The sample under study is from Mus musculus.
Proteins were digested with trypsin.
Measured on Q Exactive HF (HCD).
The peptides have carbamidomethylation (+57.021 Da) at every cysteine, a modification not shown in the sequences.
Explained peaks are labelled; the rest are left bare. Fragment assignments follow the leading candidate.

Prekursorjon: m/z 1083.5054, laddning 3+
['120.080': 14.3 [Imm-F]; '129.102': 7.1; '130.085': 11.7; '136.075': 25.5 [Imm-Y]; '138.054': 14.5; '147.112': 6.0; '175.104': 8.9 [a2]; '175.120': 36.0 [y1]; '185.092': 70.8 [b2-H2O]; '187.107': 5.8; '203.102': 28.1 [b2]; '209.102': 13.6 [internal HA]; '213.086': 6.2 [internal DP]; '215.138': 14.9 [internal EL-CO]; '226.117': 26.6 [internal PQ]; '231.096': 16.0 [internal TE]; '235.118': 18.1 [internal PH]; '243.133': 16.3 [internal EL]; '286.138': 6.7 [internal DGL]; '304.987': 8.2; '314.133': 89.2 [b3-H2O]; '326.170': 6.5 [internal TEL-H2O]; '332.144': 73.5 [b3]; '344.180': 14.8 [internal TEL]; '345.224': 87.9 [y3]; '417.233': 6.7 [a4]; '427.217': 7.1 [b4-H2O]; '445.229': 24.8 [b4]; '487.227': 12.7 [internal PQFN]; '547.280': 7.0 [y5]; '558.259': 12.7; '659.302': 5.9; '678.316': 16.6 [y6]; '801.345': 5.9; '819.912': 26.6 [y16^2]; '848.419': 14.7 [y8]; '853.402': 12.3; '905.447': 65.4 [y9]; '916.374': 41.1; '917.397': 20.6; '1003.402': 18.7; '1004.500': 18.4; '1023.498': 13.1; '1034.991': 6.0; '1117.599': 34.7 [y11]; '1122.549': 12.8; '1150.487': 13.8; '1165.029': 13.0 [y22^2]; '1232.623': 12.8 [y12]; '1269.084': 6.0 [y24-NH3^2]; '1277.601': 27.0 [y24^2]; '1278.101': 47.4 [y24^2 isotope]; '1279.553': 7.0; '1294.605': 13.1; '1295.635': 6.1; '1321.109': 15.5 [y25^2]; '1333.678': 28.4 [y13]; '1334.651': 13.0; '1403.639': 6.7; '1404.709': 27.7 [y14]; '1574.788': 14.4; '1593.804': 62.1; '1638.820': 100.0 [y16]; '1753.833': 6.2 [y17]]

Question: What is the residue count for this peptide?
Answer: Length: 30 residues.

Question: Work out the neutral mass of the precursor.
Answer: 3247.494 Da, calculated as (m/z − 1.00728) × 3.

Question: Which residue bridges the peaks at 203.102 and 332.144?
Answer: Observed difference: 129.042. Matching residue: glutamate (E). Residue mass: 129.043.

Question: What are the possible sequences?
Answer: TTELYSPQFNAQDDPHATDLVGGLMSDGLR 99%

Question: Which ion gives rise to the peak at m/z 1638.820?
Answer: What appears at m/z 1638.820 is y16, namely the last 16 residues (PHATDLVGGLMSDGLR), charge 1+.

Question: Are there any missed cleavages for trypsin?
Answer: No missed sites.

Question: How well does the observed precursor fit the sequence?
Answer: The m/z should be 1083.5103 in theory, so the error is -4.6 ppm.